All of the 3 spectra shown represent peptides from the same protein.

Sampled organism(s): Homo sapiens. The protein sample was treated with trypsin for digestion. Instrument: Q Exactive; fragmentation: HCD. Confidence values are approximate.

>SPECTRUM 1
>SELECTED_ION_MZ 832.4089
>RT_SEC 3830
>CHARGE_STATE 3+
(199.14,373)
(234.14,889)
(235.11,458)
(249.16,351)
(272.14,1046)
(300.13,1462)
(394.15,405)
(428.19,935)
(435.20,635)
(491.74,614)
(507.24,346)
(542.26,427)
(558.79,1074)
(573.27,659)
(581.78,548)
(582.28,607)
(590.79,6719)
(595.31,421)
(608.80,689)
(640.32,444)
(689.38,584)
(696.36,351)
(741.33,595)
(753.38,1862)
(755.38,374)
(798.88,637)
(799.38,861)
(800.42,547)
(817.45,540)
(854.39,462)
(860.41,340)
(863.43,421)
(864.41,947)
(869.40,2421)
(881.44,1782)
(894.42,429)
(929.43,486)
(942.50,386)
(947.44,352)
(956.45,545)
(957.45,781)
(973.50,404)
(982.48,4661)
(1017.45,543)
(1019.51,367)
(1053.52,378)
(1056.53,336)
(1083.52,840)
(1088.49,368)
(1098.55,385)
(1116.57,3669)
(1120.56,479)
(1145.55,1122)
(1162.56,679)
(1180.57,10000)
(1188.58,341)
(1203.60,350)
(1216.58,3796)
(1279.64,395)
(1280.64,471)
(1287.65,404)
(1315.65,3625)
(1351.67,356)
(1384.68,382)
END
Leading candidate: KAFC(cam)SFQIYAVPW(ox)QGTM(ox)TLSK
Match confidence: highly likely
Peak identities: y2 at 234.14 | y5 at 595.31 | y6 at 696.36 | y7 at 753.38 | y8 at 881.44 | y9 at 1083.52 | y9(2+) at 542.26 | y10 at 1180.57 | y10(2+) at 590.79 | y11 at 1279.64 | y11(2+) at 640.32 | b4 at 507.24 | b6 at 741.33 | b7 at 869.40 | b7(2+) at 435.20 | b8 at 982.48 | b8(2+) at 491.74 | b9 at 1145.55 | b9(2+) at 573.27 | b10 at 1216.58 | b10(2+) at 608.80 | b11 at 1315.65 | y7-CH4SO at 689.38 | y8-H2O at 863.43 | y8-NH3 at 864.41 | y10-CH4SO at 1116.57 | y10-H2O at 1162.56 | y10-CH4SO(2+) at 558.79 | y10-H2O(2+) at 581.78 | y10-NH3(2+) at 582.28 | b13-H2O(2+) at 798.88 | b13-NH3(2+) at 799.38 | a11 at 1287.65 | internal-SF at 235.11 | internal-PW(ox)-CO at 272.14 | internal-PW(ox) at 300.13 | internal-PW(ox)Q at 428.19 | y11 M+1 at 1280.64

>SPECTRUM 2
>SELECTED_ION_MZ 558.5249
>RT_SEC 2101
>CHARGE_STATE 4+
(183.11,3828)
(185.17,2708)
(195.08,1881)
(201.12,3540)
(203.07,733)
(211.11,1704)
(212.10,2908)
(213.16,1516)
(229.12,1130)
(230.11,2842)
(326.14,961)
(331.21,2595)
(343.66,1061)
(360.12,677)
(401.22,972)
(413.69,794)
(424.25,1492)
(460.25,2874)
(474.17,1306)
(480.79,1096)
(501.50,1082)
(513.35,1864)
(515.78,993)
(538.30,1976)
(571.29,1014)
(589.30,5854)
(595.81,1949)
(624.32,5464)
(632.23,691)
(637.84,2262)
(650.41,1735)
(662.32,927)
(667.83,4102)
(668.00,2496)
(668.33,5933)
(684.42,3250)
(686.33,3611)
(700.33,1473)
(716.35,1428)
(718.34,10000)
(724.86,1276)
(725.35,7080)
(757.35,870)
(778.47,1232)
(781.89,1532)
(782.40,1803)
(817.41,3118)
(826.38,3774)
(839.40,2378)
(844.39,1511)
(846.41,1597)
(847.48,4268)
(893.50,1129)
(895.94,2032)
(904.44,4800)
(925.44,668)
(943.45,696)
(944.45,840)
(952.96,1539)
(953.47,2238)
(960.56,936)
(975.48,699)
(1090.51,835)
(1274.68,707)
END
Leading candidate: TQPNLDNC(pam)PFHDQPHLKR
Match confidence: highly likely
Peak identities: y5 at 650.41 | y6 at 778.47 | y7 at 893.50 | y8(2+) at 515.78 | y10 at 1274.68 | y10(2+) at 637.84 | y11(2+) at 724.86 | y12(2+) at 781.89 | y13(2+) at 839.40 | y14(2+) at 895.94 | y15(2+) at 952.96 | y16(3+) at 668.00 | b2 at 230.11 | b17(3+) at 686.33 | y11-NH3(2+) at 716.35 | y15-NH3(2+) at 944.45 | b2-H2O at 212.10 | y16(3+) M+1 at 668.33 | y15(2+) M+1 at 953.47

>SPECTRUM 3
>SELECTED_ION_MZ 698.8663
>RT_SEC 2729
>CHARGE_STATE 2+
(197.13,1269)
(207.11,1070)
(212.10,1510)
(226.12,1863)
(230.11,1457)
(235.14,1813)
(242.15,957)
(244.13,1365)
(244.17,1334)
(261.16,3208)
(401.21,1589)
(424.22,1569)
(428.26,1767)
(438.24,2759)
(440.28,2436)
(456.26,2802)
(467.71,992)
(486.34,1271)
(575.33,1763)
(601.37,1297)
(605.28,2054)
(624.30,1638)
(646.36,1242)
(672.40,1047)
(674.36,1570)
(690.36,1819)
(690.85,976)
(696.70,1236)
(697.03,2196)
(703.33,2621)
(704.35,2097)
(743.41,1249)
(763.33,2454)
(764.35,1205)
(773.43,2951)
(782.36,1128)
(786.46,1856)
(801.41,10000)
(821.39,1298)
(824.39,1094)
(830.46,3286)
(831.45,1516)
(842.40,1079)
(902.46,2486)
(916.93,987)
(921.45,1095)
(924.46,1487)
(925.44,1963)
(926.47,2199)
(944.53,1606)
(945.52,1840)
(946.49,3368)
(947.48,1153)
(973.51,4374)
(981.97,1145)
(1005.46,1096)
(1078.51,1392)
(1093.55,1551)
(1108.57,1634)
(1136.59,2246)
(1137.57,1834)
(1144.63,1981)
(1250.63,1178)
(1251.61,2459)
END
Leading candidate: RALDFAVGE(me)YNK
Match confidence: highly likely
Peak identities: y2 at 261.16 | y3 at 424.22 | y5 at 624.30 | b4 at 456.26 | b6 at 674.36 | b7 at 773.43 | b8 at 830.46 | b9 at 973.51 | b10 at 1136.59 | b11 at 1250.63 | y2-NH3 at 244.13 | a4 at 428.26 | p-NH3(2+) at 690.36

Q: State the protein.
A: Cystatin-C (CST3, P01034).

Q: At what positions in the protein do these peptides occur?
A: RALDFAVGEYNK (51-62), TQPNLDNCPFHDQPHLKR (102-119), KAFCSFQIYAVPWQGTMTLSK (120-140).

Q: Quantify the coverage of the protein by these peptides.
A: 51 of 146 residues, which is 35%.